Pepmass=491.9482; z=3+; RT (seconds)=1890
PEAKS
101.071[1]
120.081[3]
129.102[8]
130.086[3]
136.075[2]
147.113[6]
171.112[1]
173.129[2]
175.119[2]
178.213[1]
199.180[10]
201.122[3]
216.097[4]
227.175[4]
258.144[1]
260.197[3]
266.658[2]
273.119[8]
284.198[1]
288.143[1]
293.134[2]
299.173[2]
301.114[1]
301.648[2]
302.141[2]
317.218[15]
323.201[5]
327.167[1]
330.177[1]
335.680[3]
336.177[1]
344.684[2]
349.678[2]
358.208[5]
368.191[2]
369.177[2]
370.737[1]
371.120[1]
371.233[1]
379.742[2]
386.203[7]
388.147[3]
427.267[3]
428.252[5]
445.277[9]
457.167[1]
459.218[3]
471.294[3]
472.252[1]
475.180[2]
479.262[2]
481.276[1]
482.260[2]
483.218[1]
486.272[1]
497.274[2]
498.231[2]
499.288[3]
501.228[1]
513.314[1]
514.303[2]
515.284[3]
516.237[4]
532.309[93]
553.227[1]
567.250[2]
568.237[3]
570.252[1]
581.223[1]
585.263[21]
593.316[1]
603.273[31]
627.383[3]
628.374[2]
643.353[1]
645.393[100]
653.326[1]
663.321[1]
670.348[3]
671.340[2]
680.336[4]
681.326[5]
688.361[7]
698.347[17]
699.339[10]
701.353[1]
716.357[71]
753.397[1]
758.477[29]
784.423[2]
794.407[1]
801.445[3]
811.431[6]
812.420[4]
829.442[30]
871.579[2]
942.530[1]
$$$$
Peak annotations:
m/z 147.11: y1 +K
m/z 260.20: y2 +L
m/z 317.22: y3 +G
m/z 445.28: y4 +Q
m/z 532.31: y5 +S
m/z 266.66: y5^2
m/z 645.39: y6 +I
m/z 323.20: y6^2
m/z 758.48: y7 +L
m/z 379.74: y7^2
m/z 330.18: b3 +KSN
m/z 459.22: b4 +E
m/z 516.24: b5 +G
m/z 603.27: b6 +S
m/z 302.14: b6^2
m/z 716.36: b7 +L
m/z 829.44: b8 +L
m/z 942.53: b9 +I
m/z 515.28: b10^2 +S
m/z 129.10: y1-18
m/z 130.09: y1-17
m/z 427.27: y4-18
m/z 428.25: y4-17
m/z 514.30: y5-18
m/z 258.14: y5-17^2
m/z 627.38: y6-18
m/z 370.74: y7-18^2
m/z 371.23: y7-17^2
m/z 498.23: b5-18
m/z 585.26: b6-18
m/z 293.13: b6-18^2
m/z 698.35: b7-18
m/z 349.68: b7-18^2
m/z 811.43: b8-18
m/z 812.42: b8-17
m/z 688.36: a7
m/z 801.45: a8
m/z 486.27: p-17^3
m/z 171.11: int. GL
m/z 173.13: int. SL-28
m/z 199.18: int. LL-28
m/z 201.12: int. SL
m/z 216.10: int. SQ
m/z 227.18: int. LL
m/z 273.12: int. SQG
m/z 299.17: int. QGL
m/z 301.11: int. NEG
m/z 386.20: int. ISQG
m/z 388.15: int. SNEG
m/z 101.07: Imm-Q
m/z 699.34: b7-18+i
Hits:
  KSNEGSLLISQGLK (firm)
Formula: C63H112N18O22
Share of listed intensity explained: 87%
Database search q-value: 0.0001
Order not fixed by the main ion series: K1-N3

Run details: Mass spectrometer: Orbitrap Fusion ETD. Fragmentation method: HCD. The peptides are synthetic standards.